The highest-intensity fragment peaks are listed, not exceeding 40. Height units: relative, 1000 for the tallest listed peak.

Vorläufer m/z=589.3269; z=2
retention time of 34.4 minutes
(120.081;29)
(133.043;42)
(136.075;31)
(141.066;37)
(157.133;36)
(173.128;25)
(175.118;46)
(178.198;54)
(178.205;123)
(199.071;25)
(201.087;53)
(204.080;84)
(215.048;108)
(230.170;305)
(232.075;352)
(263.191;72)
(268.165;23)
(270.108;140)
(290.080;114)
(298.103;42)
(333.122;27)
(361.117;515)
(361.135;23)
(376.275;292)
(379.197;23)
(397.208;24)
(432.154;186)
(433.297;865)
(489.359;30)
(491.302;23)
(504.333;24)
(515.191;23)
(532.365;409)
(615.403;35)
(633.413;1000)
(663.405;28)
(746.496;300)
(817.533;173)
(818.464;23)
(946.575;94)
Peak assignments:
m/z 376.275: y1
m/z 433.297: y2
m/z 532.365: y3
m/z 633.413: y4
m/z 746.496: y5
m/z 817.533: y6
m/z 946.575: y7
m/z 232.075: b2
m/z 361.117: b3
m/z 432.154: b4
m/z 615.403: y4-H2O
m/z 204.080: a2
m/z 333.122: a3
m/z 201.087: EA internal
m/z 290.080: C(cam)E internal
m/z 133.043: imm. C(cam)
m/z 230.170: cleaved tag
Candidate: AC(cam)EAITVGK(tmt)
Certainty: high
Molecular formula: C47[13C]4H89N12[15N]O16S | Precursor mass error: +1.4 ppm | Backbone bonds with an ion: 7 of 8 | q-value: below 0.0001 | From protein: Guanine nucleotide-binding protein-like 1 (Gnl1, P36916) | Protein positions: 293-301 | Taxon: Mus musculus | Order not fixed by the main ion series: A1-C2

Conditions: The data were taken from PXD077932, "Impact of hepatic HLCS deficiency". This sample is of Mus musculus origin. Experimental condition: run type: fraction series; material: liver; genotype: Hlcs floxed; time: 24 h fasted; tmt mix: eGFP-injected control and iCre-injected Hlcs liver knockout; fraction: 23. Digestion was done with trypsin. The instrument was Orbitrap Fusion Lumos, and the fragmentation method was HCD.